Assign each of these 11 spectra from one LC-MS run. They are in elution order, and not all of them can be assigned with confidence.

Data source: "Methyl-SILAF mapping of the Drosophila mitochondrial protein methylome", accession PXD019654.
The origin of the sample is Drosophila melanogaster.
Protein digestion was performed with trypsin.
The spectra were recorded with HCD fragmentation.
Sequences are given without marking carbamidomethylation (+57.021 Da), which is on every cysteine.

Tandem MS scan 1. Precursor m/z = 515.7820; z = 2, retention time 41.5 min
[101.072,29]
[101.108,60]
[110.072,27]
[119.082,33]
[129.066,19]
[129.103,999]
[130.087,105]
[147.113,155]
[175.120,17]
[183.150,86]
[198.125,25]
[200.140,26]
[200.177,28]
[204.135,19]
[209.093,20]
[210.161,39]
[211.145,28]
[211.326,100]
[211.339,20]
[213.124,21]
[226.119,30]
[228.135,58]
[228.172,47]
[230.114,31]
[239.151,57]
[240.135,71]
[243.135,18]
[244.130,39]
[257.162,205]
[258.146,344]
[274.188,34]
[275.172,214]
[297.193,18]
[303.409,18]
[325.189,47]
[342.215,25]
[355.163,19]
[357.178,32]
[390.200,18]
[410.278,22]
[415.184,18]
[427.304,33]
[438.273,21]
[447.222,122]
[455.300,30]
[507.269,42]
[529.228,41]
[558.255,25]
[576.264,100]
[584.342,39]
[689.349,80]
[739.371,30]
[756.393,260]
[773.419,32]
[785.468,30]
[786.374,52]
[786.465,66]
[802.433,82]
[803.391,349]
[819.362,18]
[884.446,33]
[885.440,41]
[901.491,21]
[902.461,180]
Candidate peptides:
#1 KVNLEGDQK	99%
Explained intensity: 78%
Order taken from the database: none
Assigned peaks: y1-H2O+ (129.10) | y7+ (803.39) | y2-NH3+ (258.15) | b7+ (756.39) | y2+ (275.17) | y2-H2O+ (257.16) | y8+ (902.46) | y1+ (147.11) | y4+ (447.22) | y1-NH3+ (130.09) | y5+ (576.26) | y6+ (689.35) | a1+ (101.11) | int(NL) (228.14) | b2+ (228.17) | b3-NH3+ (325.19) | parent-NH3++ (507.27) | y8-NH3+ (885.44) | b5+ (584.34) | b2-H2O+ (210.16) | a4+ (427.30) | b8+ (884.45) | int(NLE) (357.18) | b7-NH3+ (739.37) | b4+ (455.30) | imm. Q (101.07) | a2+ (200.18) | b2-NH3+ (211.15) | int(NL-CO) (200.14) | y5-H2O+ (558.26) | b3+ (342.22) | b4-NH3+ (438.27) | int(LEGD) (415.18) | int(LE) (243.14) | y3+ (390.20)

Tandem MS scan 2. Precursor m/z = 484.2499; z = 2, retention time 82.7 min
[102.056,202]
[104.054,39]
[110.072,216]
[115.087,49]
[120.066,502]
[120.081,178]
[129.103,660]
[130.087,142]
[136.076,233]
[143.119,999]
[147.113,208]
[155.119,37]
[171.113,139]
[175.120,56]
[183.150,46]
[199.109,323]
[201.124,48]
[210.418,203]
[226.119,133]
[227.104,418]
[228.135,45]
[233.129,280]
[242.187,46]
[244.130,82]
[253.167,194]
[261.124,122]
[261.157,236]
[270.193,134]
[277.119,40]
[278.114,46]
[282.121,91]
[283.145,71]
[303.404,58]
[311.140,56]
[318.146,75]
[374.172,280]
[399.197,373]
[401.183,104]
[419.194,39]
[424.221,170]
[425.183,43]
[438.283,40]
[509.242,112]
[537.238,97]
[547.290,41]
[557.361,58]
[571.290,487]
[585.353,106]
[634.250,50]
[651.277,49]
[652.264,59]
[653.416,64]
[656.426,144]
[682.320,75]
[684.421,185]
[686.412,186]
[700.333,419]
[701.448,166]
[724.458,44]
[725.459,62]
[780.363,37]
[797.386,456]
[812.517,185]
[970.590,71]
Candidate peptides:
#1 GIPEFYNK	99%
Explained intensity: 52%
Order taken from the database: G1-I2
Assigned peaks: a2+ (143.12) | y1-H2O+ (129.10) | y4+ (571.29) | y6+ (797.39) | y5+ (700.33) | y6++ (399.20) | int(PEF) (374.17) | y2+ (261.16) | imm. Y (136.08) | y1+ (147.11) | imm. E (102.06) | imm. F (120.08) | y3+ (424.22) | y1-NH3+ (130.09) | b2+ (171.11) | int(PEFY) (537.24) | y2-NH3+ (244.13) | y5-H2O+ (682.32) | int(PEFYN) (651.28) | int(FYN) (425.18) | y6-NH3+ (780.36)

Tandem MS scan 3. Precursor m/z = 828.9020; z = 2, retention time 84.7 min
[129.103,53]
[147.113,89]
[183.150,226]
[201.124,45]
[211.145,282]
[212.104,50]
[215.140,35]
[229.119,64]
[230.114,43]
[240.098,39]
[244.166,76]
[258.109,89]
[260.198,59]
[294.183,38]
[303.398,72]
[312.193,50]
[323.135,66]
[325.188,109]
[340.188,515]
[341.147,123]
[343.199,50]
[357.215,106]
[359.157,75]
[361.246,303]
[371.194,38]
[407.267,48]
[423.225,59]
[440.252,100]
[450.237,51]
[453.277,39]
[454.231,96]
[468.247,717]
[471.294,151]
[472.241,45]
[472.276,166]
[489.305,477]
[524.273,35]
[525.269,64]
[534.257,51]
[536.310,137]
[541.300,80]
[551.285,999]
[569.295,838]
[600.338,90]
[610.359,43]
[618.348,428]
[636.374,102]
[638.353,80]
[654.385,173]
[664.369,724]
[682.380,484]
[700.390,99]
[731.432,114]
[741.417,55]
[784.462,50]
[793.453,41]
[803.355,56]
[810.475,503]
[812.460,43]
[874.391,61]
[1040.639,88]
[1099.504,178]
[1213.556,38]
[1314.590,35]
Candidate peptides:
#1 EVLTNPQAGYYMNR picked at isotope +1	60%
Assigned peaks: y9+ (1099.50) | b2+ (229.12) | y7+ (874.39) | y6+ (803.36) | a2+ (201.12) | y10+ (1213.56) | y11+ (1314.59)

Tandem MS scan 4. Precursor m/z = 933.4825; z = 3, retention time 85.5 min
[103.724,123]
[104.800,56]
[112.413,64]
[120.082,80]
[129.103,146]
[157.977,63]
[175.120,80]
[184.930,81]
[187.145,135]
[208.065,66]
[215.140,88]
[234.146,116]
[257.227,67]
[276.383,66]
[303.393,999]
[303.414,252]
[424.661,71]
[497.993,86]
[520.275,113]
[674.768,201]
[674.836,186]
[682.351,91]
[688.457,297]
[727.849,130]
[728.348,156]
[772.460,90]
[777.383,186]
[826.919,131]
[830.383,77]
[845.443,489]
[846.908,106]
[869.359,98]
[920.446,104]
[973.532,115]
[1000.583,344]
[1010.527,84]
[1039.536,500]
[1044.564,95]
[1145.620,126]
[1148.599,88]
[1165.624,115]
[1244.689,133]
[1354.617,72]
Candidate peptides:
#1 TIMAAHRGEVVCEVVTAKPLDASQSK picked at isotope +1	90%
Explained intensity: 35%
Order taken from the database: T1-I2, M3-V11, C12-E13, P19-D21, A22-Q24, S25-K26
Assigned peaks: y8+ (845.44) | b14++ (777.38) | b13++ isotope (728.35) | y1-H2O+ (129.10) | a2+ (187.15) | y12+ (1244.69) | b15++ (826.92) | b13++ (727.85) | y11+ (1145.62) | y2+ (234.15) | y9+ (973.53) | b11+ (1165.62) | y5+ (520.28) | y10+ (1044.56) | b2+ (215.14) | b11-NH3+ (1148.60)

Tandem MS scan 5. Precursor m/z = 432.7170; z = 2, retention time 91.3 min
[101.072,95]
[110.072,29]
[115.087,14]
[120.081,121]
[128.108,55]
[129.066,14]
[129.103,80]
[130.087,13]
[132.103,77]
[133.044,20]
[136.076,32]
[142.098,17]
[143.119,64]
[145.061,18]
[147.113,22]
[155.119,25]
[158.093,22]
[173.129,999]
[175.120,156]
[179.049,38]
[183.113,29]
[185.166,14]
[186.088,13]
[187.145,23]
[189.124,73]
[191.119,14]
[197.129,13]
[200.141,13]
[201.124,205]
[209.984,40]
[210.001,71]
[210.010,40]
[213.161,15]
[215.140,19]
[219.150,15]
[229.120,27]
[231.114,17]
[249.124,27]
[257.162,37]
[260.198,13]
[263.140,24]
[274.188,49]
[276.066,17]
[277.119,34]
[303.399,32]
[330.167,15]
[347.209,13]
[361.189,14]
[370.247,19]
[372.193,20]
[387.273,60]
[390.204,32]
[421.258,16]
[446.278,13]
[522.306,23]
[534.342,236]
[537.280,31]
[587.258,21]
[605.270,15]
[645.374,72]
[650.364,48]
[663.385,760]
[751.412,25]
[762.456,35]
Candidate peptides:
#1 SGAGFGGAAGL	60%
Assigned peaks: imm. F (120.08) | y1+ (132.10) | y2+ (189.12) | b8-H2O+ (587.26) | b2+ (145.06) | b8+ (605.27)

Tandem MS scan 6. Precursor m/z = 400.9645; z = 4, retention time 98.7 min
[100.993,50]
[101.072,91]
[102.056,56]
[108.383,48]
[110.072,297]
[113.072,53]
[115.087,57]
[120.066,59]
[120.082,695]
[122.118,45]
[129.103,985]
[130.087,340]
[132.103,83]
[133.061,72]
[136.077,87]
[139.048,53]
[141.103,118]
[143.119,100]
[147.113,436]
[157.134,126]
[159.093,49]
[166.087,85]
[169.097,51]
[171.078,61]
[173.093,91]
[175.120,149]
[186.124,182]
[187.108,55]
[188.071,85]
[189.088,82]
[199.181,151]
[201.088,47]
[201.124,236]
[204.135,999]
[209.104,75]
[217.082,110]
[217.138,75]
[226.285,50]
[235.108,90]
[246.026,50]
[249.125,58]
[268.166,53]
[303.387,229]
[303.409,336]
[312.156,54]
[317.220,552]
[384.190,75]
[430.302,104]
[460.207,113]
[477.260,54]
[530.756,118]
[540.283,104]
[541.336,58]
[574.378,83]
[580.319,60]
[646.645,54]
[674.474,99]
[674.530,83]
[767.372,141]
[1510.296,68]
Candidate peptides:
#1 TDKDVAHFEQLLGK	99%
Explained intensity: 61%
Order taken from the database: T1-D2, V5-H7, F8-Q10
Assigned peaks: y2+ (204.14) | y1-H2O+ (129.10) | imm. F (120.08) | y3+ (317.22) | y1+ (147.11) | y1-NH3+ (130.09) | imm. H (110.07) | y2-H2O+ (186.12) | b7+ (767.37) | b4+ (460.21) | b2+ (217.08) | y4+ (430.30) | imm. Q (101.07) | b3++ (173.09) | a2+ (189.09) | b7++ (384.19) | int(AH) (209.10) | y5-NH3+ (541.34) | imm. E (102.06) | y2-NH3+ (187.11)

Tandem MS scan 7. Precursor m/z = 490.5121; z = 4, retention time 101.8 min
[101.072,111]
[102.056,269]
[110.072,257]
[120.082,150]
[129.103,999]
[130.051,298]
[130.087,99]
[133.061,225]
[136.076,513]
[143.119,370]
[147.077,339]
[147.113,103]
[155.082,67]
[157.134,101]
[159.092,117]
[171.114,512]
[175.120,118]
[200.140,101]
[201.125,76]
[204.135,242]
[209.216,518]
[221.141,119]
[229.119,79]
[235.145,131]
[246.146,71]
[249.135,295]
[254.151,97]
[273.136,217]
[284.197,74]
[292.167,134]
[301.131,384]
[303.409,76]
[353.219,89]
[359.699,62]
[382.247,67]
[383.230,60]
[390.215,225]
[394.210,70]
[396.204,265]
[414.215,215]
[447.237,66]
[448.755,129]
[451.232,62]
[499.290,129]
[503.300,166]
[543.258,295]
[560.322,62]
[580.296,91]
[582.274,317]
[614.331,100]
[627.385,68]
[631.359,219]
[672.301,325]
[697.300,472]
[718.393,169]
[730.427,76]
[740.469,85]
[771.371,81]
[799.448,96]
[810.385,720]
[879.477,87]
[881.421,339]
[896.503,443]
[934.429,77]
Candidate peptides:
#1 HYLEEVYKPPAQLWGK picked at isotope +1	99%
Explained intensity: 48%
Order taken from the database: H1-Y2, P10-A11
Assigned peaks: y1-H2O+ (129.10) | imm. Y (136.08) | y8+ (896.50) | b2+ (301.13) | b5+ (672.30) | b4+ (543.26) | imm. E (102.06) | b3-H2O+ (396.20) | imm. H (110.07) | y2+ (204.14) | y3+ (390.22) | y5+ (631.36) | a2+ (273.14) | b3+ (414.22) | y4+ (503.30) | y8++ (448.76) | imm. W (159.09) | imm. Q (101.07) | y1+ (147.11) | y5-NH3+ (614.33) | y1-NH3+ (130.09) | y7+ (799.45) | b9++ (580.30) | y8-NH3+ (879.48) | b6+ (771.37) | b7+ (934.43) | int(PPAQ) (394.21)

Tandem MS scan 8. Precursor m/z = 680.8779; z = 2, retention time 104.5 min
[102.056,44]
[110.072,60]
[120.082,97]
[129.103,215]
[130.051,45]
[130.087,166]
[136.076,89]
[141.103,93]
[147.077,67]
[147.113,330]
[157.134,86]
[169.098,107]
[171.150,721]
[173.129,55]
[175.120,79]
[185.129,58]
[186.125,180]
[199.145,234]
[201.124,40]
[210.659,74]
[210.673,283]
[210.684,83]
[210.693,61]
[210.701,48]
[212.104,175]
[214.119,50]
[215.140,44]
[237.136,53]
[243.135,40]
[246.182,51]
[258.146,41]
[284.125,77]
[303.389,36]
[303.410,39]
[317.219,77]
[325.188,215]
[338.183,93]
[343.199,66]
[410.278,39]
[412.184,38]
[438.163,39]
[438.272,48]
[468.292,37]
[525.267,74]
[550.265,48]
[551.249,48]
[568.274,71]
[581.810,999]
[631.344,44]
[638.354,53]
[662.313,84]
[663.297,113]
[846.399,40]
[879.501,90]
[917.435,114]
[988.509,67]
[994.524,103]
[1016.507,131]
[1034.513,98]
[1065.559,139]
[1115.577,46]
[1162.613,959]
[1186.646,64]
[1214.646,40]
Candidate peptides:
#1 VVPADQLLGEAVK + a sodium ion in place of a proton (+21.982 Da) (site open)	90%
Assigned peaks: y11++ (581.81) | y11+ (1162.61) | a2+ (171.15) | y1+ (147.11) | b2+ (199.15) | y1-H2O+ (129.10) | y1-NH3+ (130.09) | y10+ (1065.56) | int(PA) (169.10) | y9+ (994.52) | int(PA-CO) (141.10) | y8+ (879.50) | y3+ (317.22) | int(PAD) (284.13) | y5+ (525.27) | a12+ (1186.65) | y6+ (638.35) | y2+ (246.18) | b11+ (1115.58) | y12++ (631.34) | b12+ (1214.65) | int(PADQ) (412.18)

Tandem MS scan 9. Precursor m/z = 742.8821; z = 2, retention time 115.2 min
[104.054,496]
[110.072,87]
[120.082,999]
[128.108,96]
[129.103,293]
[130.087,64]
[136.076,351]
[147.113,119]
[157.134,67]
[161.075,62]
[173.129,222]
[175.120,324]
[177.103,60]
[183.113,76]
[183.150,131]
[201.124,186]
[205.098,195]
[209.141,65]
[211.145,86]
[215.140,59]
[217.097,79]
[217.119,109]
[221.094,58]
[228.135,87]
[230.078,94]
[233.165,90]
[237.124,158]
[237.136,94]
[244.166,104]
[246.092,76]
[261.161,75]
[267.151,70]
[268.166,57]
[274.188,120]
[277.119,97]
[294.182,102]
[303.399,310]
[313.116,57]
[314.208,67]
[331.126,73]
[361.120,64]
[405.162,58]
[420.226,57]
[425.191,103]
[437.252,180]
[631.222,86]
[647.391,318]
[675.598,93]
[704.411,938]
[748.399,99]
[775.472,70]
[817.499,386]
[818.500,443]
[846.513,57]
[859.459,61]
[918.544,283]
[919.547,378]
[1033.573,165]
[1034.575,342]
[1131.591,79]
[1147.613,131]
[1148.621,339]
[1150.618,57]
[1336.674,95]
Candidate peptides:
#1 FGMNDTLGPIYVR picked at isotope +2	99%
Explained intensity: 66%
Order taken from the database: F1-G2, P9-I10
Assigned peaks: imm. F (120.08) | y6+ (704.41) | imm. M (104.05) | y7+ isotope (818.50) | y7+ (817.50) | y8+ isotope (919.55) | imm. Y (136.08) | y9+ isotope (1034.58) | y10+ isotope (1148.62) | y1+ (175.12) | y5+ (647.39) | y8+ (918.54) | b2+ (205.10) | y3+ (437.25) | y9+ (1033.57) | int(PI-CO) (183.15) | y10+ (1147.61) | y2+ (274.19) | int(ND) (230.08) | int(PI) (211.15) | int(MN) (246.09) | int(NDT) (331.13) | int(MND) (361.12) | a2+ (177.10) | int(TL) (215.14) | int(NDT-H2O) (313.12) | y3-NH3+ (420.23) | int(LGP) (268.17)

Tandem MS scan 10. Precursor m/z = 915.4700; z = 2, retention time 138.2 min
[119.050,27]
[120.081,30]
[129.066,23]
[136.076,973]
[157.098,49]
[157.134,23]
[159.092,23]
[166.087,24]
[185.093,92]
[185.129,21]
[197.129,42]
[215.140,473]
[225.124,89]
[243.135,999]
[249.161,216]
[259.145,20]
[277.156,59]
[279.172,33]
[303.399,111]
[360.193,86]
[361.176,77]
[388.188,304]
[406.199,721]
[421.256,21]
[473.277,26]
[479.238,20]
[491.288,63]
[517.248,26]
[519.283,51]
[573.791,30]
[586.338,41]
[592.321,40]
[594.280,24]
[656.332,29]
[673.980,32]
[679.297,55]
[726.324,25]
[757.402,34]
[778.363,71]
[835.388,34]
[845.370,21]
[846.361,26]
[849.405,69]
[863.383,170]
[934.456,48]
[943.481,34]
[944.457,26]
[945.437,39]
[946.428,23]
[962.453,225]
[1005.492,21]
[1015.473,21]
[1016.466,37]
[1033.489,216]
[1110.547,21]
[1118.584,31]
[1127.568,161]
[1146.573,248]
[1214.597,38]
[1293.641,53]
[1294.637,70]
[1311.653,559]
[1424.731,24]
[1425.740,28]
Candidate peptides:
#1 EIYIPSPSWGNHVAIF	99%
Explained intensity: 74%
Order taken from the database: E1-I2, P7-S8, G10-N11, H12-A14
Assigned peaks: b2+ (243.14) | imm. Y (136.08) | b3+ (406.20) | y12+ (1311.65) | a2+ (215.14) | b3-H2O+ (388.19) | int(IY-CO) (249.16) | y10+ (1127.57) | int(PS) (185.09) | b2-H2O+ (225.12) | y12-NH3+ (1294.64) | a4+ (491.29) | int(IY) (277.16) | int(PSWGNH) (679.30) | y12-H2O+ (1293.64) | b4+ (519.28) | int(PS-CO) (157.10) | y5+ (586.34) | y11+ (1214.60) | y7+ (757.40) | y8+ (943.48) | y2+ (279.17) | imm. F (120.08) | y12++ (656.33) | y13+ isotope (1425.74) | y1+ (166.09) | y13+ (1424.73) | int(AI-CO) (157.13) | imm. W (159.09) | y10-NH3+ (1110.55) | int(HVAI) (421.26) | int(AI) (185.13)

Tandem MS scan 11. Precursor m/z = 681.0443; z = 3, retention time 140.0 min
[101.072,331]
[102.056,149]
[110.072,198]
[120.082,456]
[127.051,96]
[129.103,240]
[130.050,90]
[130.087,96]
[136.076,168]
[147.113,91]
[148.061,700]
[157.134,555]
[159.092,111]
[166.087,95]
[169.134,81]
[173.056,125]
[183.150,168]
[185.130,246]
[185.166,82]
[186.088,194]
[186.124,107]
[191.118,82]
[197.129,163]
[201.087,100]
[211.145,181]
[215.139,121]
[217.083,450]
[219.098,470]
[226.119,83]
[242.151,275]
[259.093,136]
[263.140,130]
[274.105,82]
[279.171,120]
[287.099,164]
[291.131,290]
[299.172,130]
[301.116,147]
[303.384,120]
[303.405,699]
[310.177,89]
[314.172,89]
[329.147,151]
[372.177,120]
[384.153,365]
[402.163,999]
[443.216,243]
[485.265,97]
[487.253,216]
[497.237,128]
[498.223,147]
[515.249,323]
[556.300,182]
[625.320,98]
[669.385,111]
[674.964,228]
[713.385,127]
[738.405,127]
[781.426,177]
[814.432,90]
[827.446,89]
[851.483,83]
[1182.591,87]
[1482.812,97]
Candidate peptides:
#1 AIEELISLLDKEQVLQAE	90%
Explained intensity: 31%
Order taken from the database: A1-I2, S7-Q13, V14-Q16
Assigned peaks: y1+ (148.06) | a2+ (157.13) | y2+ (219.10) | imm. Q (101.07) | b2+ (185.13) | b4+ (443.22) | b5+ (556.30) | y3-H2O+ (329.15) | imm. E (102.06) | b7-H2O+ (738.41) | int(IEE) (372.18) | b6+ (669.39) | y2-H2O+ (201.09) | b13+ (1482.81) | int(IEEL) (485.27) | y1-H2O+ (130.05) | b3+ (314.17) | b8-H2O+ (851.48)